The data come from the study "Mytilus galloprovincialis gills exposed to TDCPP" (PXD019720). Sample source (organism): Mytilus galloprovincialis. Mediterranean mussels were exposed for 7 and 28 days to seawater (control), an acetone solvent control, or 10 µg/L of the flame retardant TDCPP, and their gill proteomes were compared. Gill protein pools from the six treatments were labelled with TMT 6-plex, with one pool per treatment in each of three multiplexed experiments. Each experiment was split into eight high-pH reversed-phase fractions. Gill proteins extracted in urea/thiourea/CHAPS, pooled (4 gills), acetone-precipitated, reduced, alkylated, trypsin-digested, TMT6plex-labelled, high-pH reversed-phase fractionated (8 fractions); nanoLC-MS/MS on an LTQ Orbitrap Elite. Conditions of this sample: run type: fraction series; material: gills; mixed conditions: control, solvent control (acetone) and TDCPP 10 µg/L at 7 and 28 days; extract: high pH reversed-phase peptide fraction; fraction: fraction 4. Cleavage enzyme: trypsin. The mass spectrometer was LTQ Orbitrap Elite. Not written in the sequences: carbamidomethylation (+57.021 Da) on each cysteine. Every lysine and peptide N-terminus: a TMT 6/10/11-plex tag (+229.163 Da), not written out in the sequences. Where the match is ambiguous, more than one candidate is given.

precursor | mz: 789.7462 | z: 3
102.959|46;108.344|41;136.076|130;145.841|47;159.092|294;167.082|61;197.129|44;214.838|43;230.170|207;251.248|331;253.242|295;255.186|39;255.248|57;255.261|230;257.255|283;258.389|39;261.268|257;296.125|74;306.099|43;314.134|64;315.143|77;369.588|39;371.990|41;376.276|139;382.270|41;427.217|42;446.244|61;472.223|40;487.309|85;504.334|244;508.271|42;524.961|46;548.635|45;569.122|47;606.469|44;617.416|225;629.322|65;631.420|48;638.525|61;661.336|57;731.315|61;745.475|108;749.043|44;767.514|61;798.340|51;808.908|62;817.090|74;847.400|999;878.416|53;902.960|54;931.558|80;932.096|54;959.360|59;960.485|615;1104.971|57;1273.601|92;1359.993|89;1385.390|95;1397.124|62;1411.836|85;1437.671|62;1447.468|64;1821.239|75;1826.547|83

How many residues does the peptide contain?
Length: 16 residues.

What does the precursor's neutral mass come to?
2366.217 Da. Working: subtract the proton mass 1.00728 from the m/z, then multiply by 3.

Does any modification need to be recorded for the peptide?
No modification to report.

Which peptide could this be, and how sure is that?
SETNADLPSEYWQIQK - secure, 99%

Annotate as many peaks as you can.
376.276 y1, 504.334 y2, 617.416 y3, 745.475 y4, 931.558 y5, 446.244 b2, 661.336 b4, 847.400 b6, 960.485 b7, 1273.601 b10, 487.309 y2-NH3, 296.125 internal PSE-H2O, 314.134 internal PSE, 315.143 internal WQ, 427.217 internal LPSE, 136.076 imm Y, 159.092 imm W, 230.170 intact tag

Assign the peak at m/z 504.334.
The signal at m/z 504.334 is annotated y2: the last 2 residues (QK), charge 1+.